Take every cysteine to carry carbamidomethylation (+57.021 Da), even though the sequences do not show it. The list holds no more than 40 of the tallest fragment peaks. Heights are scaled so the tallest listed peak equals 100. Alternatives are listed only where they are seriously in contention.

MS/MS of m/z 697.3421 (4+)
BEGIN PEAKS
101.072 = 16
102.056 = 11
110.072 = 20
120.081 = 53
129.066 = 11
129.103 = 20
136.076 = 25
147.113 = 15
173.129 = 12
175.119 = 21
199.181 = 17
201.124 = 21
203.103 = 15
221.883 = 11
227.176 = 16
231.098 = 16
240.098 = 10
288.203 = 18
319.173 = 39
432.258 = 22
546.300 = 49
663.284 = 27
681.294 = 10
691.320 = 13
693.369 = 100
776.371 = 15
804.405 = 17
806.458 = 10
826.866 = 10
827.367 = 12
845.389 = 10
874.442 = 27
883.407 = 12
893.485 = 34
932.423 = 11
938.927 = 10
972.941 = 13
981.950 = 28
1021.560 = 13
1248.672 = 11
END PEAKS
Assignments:
* 175.119 = y1 +R
* 319.173 = y3 +GS
* 432.258 = y4 +I
* 546.300 = y5 +N
* 693.369 = y6 +F
* 806.458 = y7 +I
* 893.485 = y8 +S
* 1248.672 = y11 +NLQ
* 874.442 = y16^2
* 681.294 = b7
* 826.866 = b17^2
* 883.407 = b18^2 +L
* 240.098 = b2-H2O
* 663.284 = b7-H2O
* 776.371 = b8-H2O
* 938.927 = b19-NH3^2
* 981.950 = b20-H2O^2
* 102.056 = a1
* 129.066 = int. GA
* 173.129 = int. LS-CO
* 201.124 = int. LS
* 101.072 = imm(Q)
* 110.072 = imm(H)
* 120.081 = imm(F)
* 827.367 = b17^2 13C
Assignment: Q(deam)QGAHSALSSASTSSHNLQSIFNIGSR
Confidence: 65%
Alternatives: QQ(deam)GAHSALSSASTSSHNLQSIFNIGSR (prob. 25%)
Neutral mass: 2785.339 Da

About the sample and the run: The sample was obtained from Homo sapiens. Sample conditions: material: bladder tissue; method: LC-MS/MS, Q Exactive HF. The peptide ions were fragmented by HCD.